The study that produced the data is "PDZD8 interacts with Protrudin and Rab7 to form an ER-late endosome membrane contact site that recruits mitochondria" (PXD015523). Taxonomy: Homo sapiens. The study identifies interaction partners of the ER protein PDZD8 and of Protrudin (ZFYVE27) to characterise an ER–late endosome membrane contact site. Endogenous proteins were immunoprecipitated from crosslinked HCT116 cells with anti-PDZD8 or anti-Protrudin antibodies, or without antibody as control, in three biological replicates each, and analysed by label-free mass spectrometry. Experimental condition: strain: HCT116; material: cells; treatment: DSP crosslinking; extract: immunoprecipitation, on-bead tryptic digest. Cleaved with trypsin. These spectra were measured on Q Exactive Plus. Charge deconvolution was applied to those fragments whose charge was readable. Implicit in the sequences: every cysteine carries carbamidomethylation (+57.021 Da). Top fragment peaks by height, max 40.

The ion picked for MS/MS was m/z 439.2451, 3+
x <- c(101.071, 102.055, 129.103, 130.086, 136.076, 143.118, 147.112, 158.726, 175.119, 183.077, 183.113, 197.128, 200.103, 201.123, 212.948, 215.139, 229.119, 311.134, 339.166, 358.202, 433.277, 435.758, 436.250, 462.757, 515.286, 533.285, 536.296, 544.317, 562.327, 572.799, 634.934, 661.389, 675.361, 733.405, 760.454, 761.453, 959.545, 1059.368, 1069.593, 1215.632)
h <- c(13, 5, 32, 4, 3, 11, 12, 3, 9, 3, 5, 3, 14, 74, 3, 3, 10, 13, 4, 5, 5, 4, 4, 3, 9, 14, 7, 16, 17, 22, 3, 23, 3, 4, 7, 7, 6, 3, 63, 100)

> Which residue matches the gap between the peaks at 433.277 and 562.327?
Delta = 129.050; match: glutamate (E) (residue mass 129.043).

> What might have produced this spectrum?
DLQAQVVESAKK, 0.99

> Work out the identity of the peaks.
y1: 147.112
y4: 433.277
y5: 562.327
y6: 661.389
y7: 760.454
y9: 959.545
y10^2: 544.317
b2: 229.119
y1-18: 129.103
y1-17: 130.086
y8-18^2: 435.758
y8-17^2: 436.250
y10-18: 1069.593
b3-18: 339.166
a2: 201.123
internal-QA: 200.103
imm Q: 101.071
imm E: 102.055

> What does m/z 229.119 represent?
mz=229.119; ion=b2; description=the first 2 residues (DL), charge 1+